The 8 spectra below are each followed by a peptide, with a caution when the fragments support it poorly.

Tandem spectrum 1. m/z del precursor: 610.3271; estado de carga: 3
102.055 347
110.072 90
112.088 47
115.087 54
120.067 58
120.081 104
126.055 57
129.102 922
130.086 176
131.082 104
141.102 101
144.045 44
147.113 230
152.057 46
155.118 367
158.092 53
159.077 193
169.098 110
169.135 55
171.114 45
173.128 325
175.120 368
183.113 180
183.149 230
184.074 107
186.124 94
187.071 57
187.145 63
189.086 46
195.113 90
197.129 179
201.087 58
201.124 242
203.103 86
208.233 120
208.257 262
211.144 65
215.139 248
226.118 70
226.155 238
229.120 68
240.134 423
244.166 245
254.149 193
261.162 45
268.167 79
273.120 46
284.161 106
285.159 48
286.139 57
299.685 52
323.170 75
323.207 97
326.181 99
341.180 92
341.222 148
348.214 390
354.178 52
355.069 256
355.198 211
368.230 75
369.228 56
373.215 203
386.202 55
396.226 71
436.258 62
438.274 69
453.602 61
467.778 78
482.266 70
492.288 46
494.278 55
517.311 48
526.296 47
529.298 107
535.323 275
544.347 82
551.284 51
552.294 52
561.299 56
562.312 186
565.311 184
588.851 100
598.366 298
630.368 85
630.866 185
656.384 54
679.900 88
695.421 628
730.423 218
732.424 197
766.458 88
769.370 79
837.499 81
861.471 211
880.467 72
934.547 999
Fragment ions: y1 +R (175.120) | y5 (598.366) | y5^2 (299.685) | y6 +P (695.421) | y6^2 (348.214) | y7 +A (766.458) | y8 +A (837.499) | y9 +P (934.547) | y9^2 (467.778) | y12^2 +GGK (588.851) | b2 +AS (159.077) | b4 +IT (373.215) | y1-NH3 (158.092) | y13-H3PO4^2 (630.368) | y15-H3PO4^2 (730.423) | b3-H2O (254.149) | b4-H2O (355.198) | b15-H3PO4^2 (679.900) | a2 (131.082) | a3 (244.166) | internal PAA (240.134) | internal PPK (323.207) | internal KPAA (368.230) | Imm-R-NH3 (112.088)
Candidates: {"ASITVT(+79.97)GGKPAAPPKPTR": "98%"}
Monoisotopic mass: 1827.9608 Da
Order taken from the database: A1-S2, I3-T4, V5-T6, G7-K9, P14-T17

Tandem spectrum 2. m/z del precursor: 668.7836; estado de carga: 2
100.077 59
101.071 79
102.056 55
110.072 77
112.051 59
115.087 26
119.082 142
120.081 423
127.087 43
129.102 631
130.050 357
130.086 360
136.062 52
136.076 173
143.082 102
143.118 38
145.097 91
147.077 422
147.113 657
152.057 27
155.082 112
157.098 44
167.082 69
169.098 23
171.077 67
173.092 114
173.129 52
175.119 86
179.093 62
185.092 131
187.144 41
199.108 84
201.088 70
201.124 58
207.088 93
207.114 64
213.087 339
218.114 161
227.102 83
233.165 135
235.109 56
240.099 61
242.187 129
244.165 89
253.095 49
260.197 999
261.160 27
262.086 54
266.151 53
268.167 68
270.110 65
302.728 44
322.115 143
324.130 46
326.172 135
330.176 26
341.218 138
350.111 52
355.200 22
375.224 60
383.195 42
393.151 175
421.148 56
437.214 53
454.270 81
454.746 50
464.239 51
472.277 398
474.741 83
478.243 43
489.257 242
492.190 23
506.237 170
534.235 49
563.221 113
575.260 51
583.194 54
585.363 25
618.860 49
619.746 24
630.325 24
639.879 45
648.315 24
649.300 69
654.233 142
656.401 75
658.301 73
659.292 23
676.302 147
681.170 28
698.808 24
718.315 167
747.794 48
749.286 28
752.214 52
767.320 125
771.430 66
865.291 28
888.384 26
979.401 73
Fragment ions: y1 +K (147.113) | y2 +L (260.197) | y3 +D (375.224) | y4 +P (472.277) | y5 +L (585.363) | y6 +A (656.401) | y7 +D (771.430) | y8^2 +H (454.746) | b2 +TC(+57.02) (262.086) | b5 +S(+79.97)HD (681.170) | b6 +A (752.214) | b7 +L (865.291) | y1-H2O (129.102) | y1-NH3 (130.086) | y2-H2O (242.187) | y4-H2O (454.270) | y9-H3PO4^2 (489.257) | b5-H3PO4 (583.194) | b6-H3PO4 (654.233) | b7-H3PO4 (767.320) | b9-H3PO4 (979.401) | internal HDA (324.130) | internal LPD (326.172) | internal HDAL (437.214) | Imm-H (110.072)
Candidates: {"TC(+57.02)S(+79.97)HDALPDLK": "99%"}
Monoisotopic mass: 1335.5530 Da
Order taken from the database: T1-C2

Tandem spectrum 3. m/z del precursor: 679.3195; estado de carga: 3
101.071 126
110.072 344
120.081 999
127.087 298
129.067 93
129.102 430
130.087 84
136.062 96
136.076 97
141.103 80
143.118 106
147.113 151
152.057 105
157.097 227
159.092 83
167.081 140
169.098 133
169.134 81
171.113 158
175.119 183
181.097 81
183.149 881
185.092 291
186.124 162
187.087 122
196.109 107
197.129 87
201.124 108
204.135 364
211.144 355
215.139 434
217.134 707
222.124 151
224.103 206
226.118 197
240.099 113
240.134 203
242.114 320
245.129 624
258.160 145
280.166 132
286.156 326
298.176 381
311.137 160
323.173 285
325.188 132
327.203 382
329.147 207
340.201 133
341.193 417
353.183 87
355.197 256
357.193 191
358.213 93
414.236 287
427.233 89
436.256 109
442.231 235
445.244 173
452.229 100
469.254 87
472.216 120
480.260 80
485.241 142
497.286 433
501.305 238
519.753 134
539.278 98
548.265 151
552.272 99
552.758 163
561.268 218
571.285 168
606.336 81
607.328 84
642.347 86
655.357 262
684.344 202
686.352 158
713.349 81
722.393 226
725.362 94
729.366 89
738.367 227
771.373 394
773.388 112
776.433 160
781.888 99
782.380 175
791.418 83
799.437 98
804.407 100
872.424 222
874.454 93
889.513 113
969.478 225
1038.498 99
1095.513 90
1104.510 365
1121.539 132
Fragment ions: y1 +K (147.113) | y2 +G (204.135) | y3 +H (341.193) | y4 +Q (469.254) | y6 +SQ (684.344) | y7 +S (771.373) | y8 +T (872.424) | y9 +P (969.478) | y9^2 (485.241) | b2 +FP (245.129) | b3 +I (358.213) | b4 +S (445.244) | b7 +PSG (686.352) | b8 +I (799.437) | y1-H2O (129.102) | y1-NH3 (130.087) | y2-H2O (186.124) | y4-NH3 (452.229) | y10-H3PO4 (1038.498) | y10-H3PO4^2 (519.753) | b3-H2O (340.201) | b4-H2O (427.233) | a2 (217.134) | internal PSG-H2O (224.103) | internal PSG (242.114) | internal PIS-H2O (280.166) | internal PIS (298.176) | internal SPSG (329.147) | internal PSGI (355.197) | Imm-Q (101.071) | Imm-H (110.072) | Imm-F (120.081)
Candidates: {"FPISPSGITS(+79.97)PTSSQQHGK": "98%"}
Monoisotopic mass: 2034.9412 Da
Order taken from the database: F1-P2, P5-G7, T9-S10, S14-Q15

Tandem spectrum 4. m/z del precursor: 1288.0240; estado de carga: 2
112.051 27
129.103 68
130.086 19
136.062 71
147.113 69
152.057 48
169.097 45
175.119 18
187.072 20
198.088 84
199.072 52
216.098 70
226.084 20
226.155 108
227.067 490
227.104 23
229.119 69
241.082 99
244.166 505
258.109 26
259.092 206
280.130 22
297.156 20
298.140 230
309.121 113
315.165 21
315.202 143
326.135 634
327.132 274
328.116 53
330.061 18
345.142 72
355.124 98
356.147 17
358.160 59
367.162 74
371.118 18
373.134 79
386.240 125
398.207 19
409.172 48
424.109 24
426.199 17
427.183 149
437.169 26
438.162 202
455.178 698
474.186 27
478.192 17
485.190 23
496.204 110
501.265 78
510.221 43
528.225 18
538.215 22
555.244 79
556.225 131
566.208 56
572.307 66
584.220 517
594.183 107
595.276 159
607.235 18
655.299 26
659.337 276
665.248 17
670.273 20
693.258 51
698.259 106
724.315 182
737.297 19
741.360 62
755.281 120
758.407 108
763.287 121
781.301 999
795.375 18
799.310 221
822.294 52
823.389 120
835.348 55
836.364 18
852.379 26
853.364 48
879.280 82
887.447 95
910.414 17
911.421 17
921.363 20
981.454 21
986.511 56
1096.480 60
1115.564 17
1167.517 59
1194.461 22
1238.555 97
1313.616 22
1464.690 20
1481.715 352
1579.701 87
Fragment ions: y1 +K (147.113) | y2 +P (244.166) | y3 +A (315.202) | y4 +A (386.240) | y5 +D (501.265) | y6 +A (572.307) | y7 +S (659.337) | y8 +V (758.407) | y9 +E (887.447) | y10 +V (986.511) | y11 +E (1115.564) | y15 (1579.701) | b3 +(+42.01)-S(+79.97)DV (424.109) | y1-H2O (129.103) | y1-NH3 (130.086) | y2-H2O (226.155) | y13-H3PO4 (1313.616) | y15-H3PO4 (1481.715) | y15-H3PO4^2 (741.360) | b2-H3PO4 (227.067) | b3-H3PO4 (326.135) | b4-H3PO4 (455.178) | b5-H3PO4 (584.220) | b6-H3PO4 (698.259) | b7-H3PO4 (799.310) | b7-H2O (879.280) | internal PA (169.097) | internal AD (187.072) | internal NT-H2O (198.088) | internal NT (216.098) | internal VE (229.119) | internal EE-H2O (241.082) | internal ADA (258.109) | internal EE (259.092) | internal NTV-H2O (297.156) | internal NTV (315.165) | internal ENT-H2O (327.132) | internal ENT (345.142) | internal EEN-H2O (355.124) | internal VEE (358.160) | internal EEN (373.134) | internal EENT (474.186) | internal PAS(+79.97)EE (594.183)
Candidates: {"(+42.01)-S(+79.97)DVEENTVPAS(+79.97)EEVEVSADAAPK": "99%"}
Monoisotopic mass: 2574.0299 Da
Order taken from the database: S1-V3, E4-V8, P9-E12

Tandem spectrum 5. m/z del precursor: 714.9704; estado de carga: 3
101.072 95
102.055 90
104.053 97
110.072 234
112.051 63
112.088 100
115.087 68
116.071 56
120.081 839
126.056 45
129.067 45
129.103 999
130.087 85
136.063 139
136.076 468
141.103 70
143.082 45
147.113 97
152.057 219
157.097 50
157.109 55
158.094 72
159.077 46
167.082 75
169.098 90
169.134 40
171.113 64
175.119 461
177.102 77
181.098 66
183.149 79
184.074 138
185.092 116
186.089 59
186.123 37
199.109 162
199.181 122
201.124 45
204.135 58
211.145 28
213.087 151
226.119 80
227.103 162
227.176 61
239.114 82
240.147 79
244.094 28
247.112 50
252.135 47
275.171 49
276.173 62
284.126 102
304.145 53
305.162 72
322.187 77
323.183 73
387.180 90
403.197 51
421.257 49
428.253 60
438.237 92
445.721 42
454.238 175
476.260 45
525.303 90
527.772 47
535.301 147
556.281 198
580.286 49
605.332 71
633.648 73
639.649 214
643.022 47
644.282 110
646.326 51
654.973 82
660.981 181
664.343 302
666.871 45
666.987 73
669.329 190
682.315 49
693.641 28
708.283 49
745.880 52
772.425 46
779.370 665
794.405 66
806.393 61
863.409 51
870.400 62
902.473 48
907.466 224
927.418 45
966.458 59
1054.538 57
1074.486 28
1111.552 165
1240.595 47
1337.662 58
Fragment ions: y1 +R (175.119) | y2 +F (322.187) | y3 +V (421.257) | y4 +N (535.301) | y5 +E (664.343) | y6 +D (779.370) | y7 +K (907.466) | y7^2 (454.238) | y8 +F (1054.538) | y8^2 (527.772) | y9 +G (1111.552) | y9^2 (556.281) | y10 +E (1240.595) | y11 +P (1337.662) | y11^2 (669.329) | b2 +RM(+15.99) (304.145) | y1-H2O (157.109) | y1-NH3 (158.094) | y2-NH3 (305.162) | y5-H2O (646.326) | y7-NH3^2 (445.721) | b2-CH4SO (240.147) | b3-H2O (387.180) | b6-H3PO4 (708.283) | parent-H3PO4^3 (682.315) | parent-CH4SO^3 (693.641) | internal PEG (284.126) | Imm-E (102.055) | Imm-M (104.053) | Imm-R-NH3 (112.088) | Imm-F (120.081)
Candidates: {"RM(+15.99)TM(+15.99)SS(+79.97)PEGFKDENVFR": "45%", "RM(+15.99)T(+79.97)M(+15.99)SSPEGFKDENVFR": "30%", "RM(+15.99)TM(+15.99)S(+79.97)SPEGFKDENVFR": "20%"}

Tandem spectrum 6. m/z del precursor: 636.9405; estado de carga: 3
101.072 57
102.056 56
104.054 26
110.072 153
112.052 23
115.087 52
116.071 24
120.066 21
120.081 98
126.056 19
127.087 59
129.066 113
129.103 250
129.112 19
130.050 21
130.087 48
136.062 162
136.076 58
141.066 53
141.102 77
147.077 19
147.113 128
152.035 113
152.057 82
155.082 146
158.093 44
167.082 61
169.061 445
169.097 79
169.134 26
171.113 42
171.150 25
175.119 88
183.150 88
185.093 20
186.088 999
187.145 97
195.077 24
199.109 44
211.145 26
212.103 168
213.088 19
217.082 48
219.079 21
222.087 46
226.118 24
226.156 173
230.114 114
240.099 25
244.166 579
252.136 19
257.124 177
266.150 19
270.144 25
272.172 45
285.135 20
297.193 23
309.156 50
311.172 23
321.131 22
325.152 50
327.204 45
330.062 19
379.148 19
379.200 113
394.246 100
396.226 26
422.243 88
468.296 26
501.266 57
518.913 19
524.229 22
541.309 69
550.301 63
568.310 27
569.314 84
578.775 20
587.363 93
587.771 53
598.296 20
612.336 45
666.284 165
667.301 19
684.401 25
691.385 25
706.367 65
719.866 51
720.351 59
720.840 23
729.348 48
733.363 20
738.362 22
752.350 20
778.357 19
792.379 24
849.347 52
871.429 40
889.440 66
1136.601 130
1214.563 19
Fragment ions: y1 +K (147.113) | y2 +P (244.166) | y6 (666.284) | b2 +GQ (186.088) | b3 +A (257.124) | y1-H2O (129.103) | y1-NH3 (130.087) | y2-H2O (226.156) | y3-H3PO4 (327.204) | y6-H3PO4 (568.310) | y8-H3PO4 (849.347) | b2-NH3 (169.061) | b3-NH3 (240.099) | a2 (158.093) | internal PGG (212.103) | internal APG (226.118) | internal PGGP (309.156) | internal PGGPI (422.243) | Imm-Q (101.072) | Imm-H (110.072) | Imm-F (120.081)
Candidates: {"GQAPGGPIFHNS(+79.97)PGST(+79.97)PK": "80%", "GQAPGGPIFHNS(+79.97)PGS(+79.97)TPK": "10%"}

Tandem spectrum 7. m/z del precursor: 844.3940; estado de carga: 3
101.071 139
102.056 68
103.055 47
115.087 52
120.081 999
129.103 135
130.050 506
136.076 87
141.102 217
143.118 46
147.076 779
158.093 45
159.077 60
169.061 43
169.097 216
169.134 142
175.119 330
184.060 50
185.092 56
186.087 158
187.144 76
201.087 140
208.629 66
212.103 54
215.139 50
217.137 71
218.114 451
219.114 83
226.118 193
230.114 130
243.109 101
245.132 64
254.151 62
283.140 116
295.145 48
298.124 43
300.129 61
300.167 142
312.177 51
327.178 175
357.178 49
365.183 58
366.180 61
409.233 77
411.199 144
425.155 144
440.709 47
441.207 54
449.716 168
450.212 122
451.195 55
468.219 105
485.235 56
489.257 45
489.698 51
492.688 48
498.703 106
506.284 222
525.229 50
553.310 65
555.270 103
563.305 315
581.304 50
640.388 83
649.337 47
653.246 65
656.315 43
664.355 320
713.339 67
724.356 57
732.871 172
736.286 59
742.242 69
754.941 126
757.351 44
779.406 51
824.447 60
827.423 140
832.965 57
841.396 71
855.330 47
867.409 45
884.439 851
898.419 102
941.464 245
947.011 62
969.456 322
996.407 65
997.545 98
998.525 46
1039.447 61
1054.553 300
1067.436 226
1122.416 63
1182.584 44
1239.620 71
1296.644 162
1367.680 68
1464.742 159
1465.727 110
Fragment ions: y1 +R (175.119) | y2 +H (312.177) | y3 +P (409.233) | y4 +P (506.284) | y5 +G (563.305) | y6 +T (664.355) | y7 +Y (827.423) | y8 +G (884.439) | y10 +GI (1054.553) | y12 +GQ (1239.620) | y13 +G (1296.644) | y14 +A (1367.680) | y15 +P (1464.742) | y15^2 (732.871) | b3 +SRT(+79.97) (425.155) | b5 +PM (653.246) | b9 (996.407) | b9^2 (498.703) | b10 +A (1067.436) | y1-NH3 (158.093) | y4-NH3 (489.257) | y4-NH3^2 (245.132) | y8-NH3 (867.409) | y15-NH3^2 (724.356) | b3-H3PO4 (327.178) | b5-H3PO4 (555.270) | b6-H3PO4 (656.315) | b6-H2O (736.286) | b7-H3PO4 (713.339) | b7-H3PO4^2 (357.178) | b8-H3PO4 (841.396) | b9-H3PO4 (898.419) | b9-H3PO4^2 (449.716) | b9-H2O^2 (489.698) | b10-H3PO4 (969.456) | b10-H3PO4^2 (485.235) | a10 (1039.447) | internal AP-CO (141.102) | internal TG (159.077) | internal AP (169.097) | internal GQ (186.087) | internal GAP (226.118) | internal GQG (243.109) | internal PAGG (283.140) | internal GGQG (300.129) | internal PAGGQ (411.199) | internal PAGGQG (468.219) | Imm-Q (101.071) | Imm-Y (136.076)
Candidates: {"SRT(+79.97)PMTGQGAPAGGQGIGYTGPPHR": "90%", "S(+79.97)RTPMTGQGAPAGGQGIGYTGPPHR": "10%"}
Monoisotopic mass: 2530.1537 Da
Order taken from the database: S1-T3, P4-M5, T6-G9, G14-Q15, G16-I17

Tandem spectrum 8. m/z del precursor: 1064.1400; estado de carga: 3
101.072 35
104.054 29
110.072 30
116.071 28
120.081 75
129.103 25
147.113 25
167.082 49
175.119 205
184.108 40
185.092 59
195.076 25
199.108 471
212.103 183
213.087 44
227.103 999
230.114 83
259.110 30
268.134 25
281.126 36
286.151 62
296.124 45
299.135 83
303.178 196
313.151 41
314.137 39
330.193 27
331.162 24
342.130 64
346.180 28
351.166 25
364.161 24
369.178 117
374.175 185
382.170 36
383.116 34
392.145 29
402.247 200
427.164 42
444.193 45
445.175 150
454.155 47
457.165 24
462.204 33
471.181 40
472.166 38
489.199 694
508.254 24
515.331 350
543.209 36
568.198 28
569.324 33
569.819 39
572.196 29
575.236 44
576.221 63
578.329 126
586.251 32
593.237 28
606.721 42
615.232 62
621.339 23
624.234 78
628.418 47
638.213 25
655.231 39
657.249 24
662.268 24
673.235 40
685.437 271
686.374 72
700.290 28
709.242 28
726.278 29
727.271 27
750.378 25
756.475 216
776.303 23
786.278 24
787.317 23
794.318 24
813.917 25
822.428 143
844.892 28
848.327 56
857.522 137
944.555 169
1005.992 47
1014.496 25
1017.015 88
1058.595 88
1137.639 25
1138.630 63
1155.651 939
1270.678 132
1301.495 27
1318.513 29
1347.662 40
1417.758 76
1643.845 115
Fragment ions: y1 +R (175.119) | y2 +Q (303.178) | y3 +V (402.247) | y4 +L (515.331) | y5 +I (628.418) | y6 +G (685.437) | y7 +A (756.475) | y8 +T (857.522) | y9 +S (944.555) | y10 +N (1058.595) | y11 +P (1155.651) | y11^2 (578.329) | y12 +D (1270.678) | y13 +F (1417.758) | y15 +PE (1643.845) | y15^2 (822.428) | b2 +QT (230.114) | b3 +T (331.162) | b4 +M (462.204) | b7 +MSN (794.318) | y2-NH3 (286.151) | y11-H2O (1137.639) | y11-NH3 (1138.630) | y11-H2O^2 (569.324) | y11-NH3^2 (569.819) | y15-NH3^2 (813.917) | b2-H2O (212.103) | b2-NH3 (213.087) | b3-H2O (313.151) | b3-NH3 (314.137) | b4-H2O (444.193) | b4-NH3 (445.175) | b5-H2O (575.236) | b5-NH3 (576.221) | b6-H2O (662.268) | b7-H2O (776.303) | b8-NH3 (848.327) | a1 (101.072) | internal PE-CO (199.108) | internal PE (227.103) | internal PNS-H2O (281.126) | internal PNS (299.135) | internal PEF (374.175) | internal EFD (392.145) | internal PEFD (489.199) | internal PEFDP (586.251) | Imm-M (104.054) | Imm-F (120.081)
Candidates: {"QTTMMSNAS(+79.97)DDTAIPEFDPNSTAGILVQR": "60%", "QTTMMSNASDDT(+79.97)AIPEFDPNSTAGILVQR": "40%"}

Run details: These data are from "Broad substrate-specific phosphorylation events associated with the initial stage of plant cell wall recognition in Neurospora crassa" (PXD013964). The sample was sourced from Neurospora crassa. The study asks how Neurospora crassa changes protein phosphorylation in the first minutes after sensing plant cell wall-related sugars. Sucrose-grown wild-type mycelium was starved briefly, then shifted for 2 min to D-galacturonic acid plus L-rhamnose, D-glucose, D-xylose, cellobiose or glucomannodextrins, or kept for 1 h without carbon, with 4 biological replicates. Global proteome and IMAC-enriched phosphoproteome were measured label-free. The peptides result from digestion with trypsin. Instrument of acquisition: Q Exactive.